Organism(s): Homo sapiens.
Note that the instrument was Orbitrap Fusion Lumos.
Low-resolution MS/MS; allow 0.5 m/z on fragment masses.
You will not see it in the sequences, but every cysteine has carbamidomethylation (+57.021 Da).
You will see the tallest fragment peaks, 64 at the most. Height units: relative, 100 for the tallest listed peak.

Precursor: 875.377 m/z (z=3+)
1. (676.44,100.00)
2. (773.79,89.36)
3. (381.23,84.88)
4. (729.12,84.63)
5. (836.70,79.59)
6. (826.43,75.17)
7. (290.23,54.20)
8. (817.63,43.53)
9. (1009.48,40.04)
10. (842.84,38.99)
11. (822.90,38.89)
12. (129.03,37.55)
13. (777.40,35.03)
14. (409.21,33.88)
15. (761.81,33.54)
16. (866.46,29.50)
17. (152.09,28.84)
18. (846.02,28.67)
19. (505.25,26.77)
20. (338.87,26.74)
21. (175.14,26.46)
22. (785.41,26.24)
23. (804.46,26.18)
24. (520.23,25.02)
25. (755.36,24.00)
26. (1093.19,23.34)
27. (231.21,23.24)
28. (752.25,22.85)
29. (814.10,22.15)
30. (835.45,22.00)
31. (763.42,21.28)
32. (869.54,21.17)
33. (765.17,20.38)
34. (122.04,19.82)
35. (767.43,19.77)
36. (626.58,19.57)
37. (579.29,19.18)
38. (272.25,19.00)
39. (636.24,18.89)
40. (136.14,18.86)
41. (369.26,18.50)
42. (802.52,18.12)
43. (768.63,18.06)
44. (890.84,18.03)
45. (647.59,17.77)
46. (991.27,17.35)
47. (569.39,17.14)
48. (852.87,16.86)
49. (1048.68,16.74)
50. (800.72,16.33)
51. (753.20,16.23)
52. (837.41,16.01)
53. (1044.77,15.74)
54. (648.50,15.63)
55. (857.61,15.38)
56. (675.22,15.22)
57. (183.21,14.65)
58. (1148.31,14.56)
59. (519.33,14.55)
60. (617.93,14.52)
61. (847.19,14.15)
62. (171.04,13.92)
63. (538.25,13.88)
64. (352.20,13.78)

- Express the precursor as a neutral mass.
  M = (m/z − 1.00728) × 3 = 2623.109 Da.

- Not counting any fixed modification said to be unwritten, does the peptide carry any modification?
  Yes, phosphorylation on S11.

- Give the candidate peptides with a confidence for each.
  1) EPDPPDDRDAS[+79.9663]DGEDEKPPLPPR: 0.99

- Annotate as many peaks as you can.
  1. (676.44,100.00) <y6>
2. (773.79,89.36) <n/a>
3. (381.23,84.88) <n/a>
4. (729.12,84.63) <n/a>
5. (836.70,79.59) <n/a>
6. (826.43,75.17) <n/a>
7. (290.23,54.20) <y5++>
8. (817.63,43.53) <b22+++>
9. (1009.48,40.04) <n/a>
10. (842.84,38.99) <p-H3PO4+++>
11. (822.90,38.89) <n/a>
12. (129.03,37.55) <n/a>
13. (777.40,35.03) <n/a>
14. (409.21,33.88) <n/a>
15. (761.81,33.54) <y20+++>
16. (866.46,29.50) <n/a>
17. (152.09,28.84) <n/a>
18. (846.02,28.67) <n/a>
19. (505.25,26.77) <n/a>
20. (338.87,26.74) <y6++>
21. (175.14,26.46) <y1>
22. (785.41,26.24) <n/a>
23. (804.46,26.18) <y7>
24. (520.23,25.02) <n/a>
25. (755.36,24.00) <n/a>
26. (1093.19,23.34) <y20-H3PO4++ or y19++>
27. (231.21,23.24) <n/a>
28. (752.25,22.85) <n/a>
29. (814.10,22.15) <n/a>
30. (835.45,22.00) <n/a>
31. (763.42,21.28) <n/a>
32. (869.54,21.17) <p-H2O+++>
33. (765.17,20.38) <n/a>
34. (122.04,19.82) <n/a>
35. (767.43,19.77) <n/a>
36. (626.58,19.57) <n/a>
37. (579.29,19.18) <y5>
38. (272.25,19.00) <y2>
39. (636.24,18.89) <n/a>
40. (136.14,18.86) <n/a>
41. (369.26,18.50) <y3>
42. (802.52,18.12) <n/a>
43. (768.63,18.06) <n/a>
44. (890.84,18.03) <n/a>
45. (647.59,17.77) <n/a>
46. (991.27,17.35) <n/a>
47. (569.39,17.14) <n/a>
48. (852.87,16.86) <n/a>
49. (1048.68,16.74) <y9>
50. (800.72,16.33) <n/a>
51. (753.20,16.23) <n/a>
52. (837.41,16.01) <b15-H2O++>
53. (1044.77,15.74) <y19-H3PO4++ or y18++>
54. (648.50,15.63) <n/a>
55. (857.61,15.38) <n/a>
56. (675.22,15.22) <y12++ or b13-H3PO4++>
57. (183.21,14.65) <n/a>
58. (1148.31,14.56) <n/a>
59. (519.33,14.55) <b9++>
60. (617.93,14.52) <y11++>
61. (847.19,14.15) <n/a>
62. (171.04,13.92) <n/a>
63. (538.25,13.88) <n/a>
64. (352.20,13.78) <y3-NH3>

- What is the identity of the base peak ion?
  At m/z 676.44 the ion is y6, which denotes the last 6 residues (PPLPPR), charge 1+.

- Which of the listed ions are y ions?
  y1, y2, y3, y5, y6, y7, y9, y11 and y20.